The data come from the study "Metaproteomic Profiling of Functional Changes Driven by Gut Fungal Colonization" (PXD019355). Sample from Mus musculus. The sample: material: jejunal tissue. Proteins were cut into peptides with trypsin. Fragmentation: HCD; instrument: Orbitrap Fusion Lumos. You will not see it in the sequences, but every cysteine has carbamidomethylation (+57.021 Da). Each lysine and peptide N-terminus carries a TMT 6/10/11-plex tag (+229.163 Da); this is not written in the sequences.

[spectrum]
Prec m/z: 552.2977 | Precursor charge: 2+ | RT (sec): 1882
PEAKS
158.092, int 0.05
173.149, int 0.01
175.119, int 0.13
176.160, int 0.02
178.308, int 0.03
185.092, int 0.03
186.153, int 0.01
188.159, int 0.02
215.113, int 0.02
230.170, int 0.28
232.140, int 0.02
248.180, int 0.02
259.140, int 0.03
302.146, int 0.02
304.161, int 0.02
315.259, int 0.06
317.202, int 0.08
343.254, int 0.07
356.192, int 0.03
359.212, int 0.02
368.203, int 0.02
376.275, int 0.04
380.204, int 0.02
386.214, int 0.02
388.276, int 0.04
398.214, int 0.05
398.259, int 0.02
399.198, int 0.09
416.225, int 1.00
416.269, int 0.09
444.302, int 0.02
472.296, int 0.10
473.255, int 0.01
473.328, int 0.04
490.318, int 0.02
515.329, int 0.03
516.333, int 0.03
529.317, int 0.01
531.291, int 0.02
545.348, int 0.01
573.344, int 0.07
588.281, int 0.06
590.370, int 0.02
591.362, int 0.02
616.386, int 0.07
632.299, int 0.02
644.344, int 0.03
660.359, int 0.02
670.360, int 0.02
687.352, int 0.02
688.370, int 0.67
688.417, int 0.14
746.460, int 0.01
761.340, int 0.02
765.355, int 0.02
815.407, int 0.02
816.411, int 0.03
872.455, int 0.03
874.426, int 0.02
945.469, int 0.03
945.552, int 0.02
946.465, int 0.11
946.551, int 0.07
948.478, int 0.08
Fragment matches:
y1: 175.119
y2: 232.140
y4: 416.225
y6: 632.299
y7: 761.340
b1: 343.254
b2: 472.296
b3: 573.344
b4: 688.370
b6: 872.455
y1-NH3: 158.092
y2-NH3: 215.113
y3-NH3: 302.146
y4-H2O: 398.214
y4-NH3: 399.198
b4-H2O: 670.360
a1: 315.259
a2: 444.302
a3: 545.348
PS internal: 185.092
whole tag: 230.170
Assignment: LETDPSGR [very high, 99%]
PTMs: only the fixed ones
Theoretical neutral mass: 1102.5821 Da
Error: -1.2 ppm
Matched intensity: 66%
Backbone bonds with an ion: 6 of 7
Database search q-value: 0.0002
Protein match: Scinderin (Scin, Q60604)
Position in protein: 678-685
Organism: Mus musculus
Order taken from the database: P5-S6